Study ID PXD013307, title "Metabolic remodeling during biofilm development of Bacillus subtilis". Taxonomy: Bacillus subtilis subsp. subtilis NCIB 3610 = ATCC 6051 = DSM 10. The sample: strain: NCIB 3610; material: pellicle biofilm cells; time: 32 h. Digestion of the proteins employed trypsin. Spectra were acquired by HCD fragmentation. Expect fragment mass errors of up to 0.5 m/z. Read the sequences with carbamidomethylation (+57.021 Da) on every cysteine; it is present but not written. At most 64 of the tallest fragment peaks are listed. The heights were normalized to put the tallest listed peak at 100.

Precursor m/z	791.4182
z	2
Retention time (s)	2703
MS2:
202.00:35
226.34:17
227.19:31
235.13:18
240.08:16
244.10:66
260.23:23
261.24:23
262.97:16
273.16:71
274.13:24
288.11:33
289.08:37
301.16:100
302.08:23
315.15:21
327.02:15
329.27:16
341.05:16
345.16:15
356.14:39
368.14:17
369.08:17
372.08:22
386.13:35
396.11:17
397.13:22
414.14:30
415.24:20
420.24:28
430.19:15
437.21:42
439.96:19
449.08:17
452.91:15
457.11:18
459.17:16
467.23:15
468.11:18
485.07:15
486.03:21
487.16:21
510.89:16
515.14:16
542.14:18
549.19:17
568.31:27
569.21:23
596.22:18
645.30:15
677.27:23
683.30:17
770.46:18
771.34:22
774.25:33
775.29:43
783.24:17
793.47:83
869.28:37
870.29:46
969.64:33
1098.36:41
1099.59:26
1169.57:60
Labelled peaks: 260.23: y(2), 397.13: y(3), 568.31: y(5), 683.30: y(6), 770.46: y(7), 869.28: y(8), 202.00: b(3), 301.16: b(4), 414.14: b(5), 396.11: b(5)-H2O, 467.23: b(6)-H2O, 596.22: b(7)-H2O, 273.16: a(4), 457.11: a(6), 485.07: b(6) or y(9) 2+
Proposed sequence: SGGVIAEVVSDGNHLK (0.99)
Modified residues: none
Chemical formula: C67H112N20O24
Matched intensity: 27%
Bonds covered: 9 of 15
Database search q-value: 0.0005
From protein: Putative NADP-dependent oxidoreductase YfmJ (yfmJ, O34812)
Species: Bacillus subtilis
Specificity: one end was not made by the enzyme
Order not shown by the fragments: S1-G3, A6-V8, G12-N13, L15-K16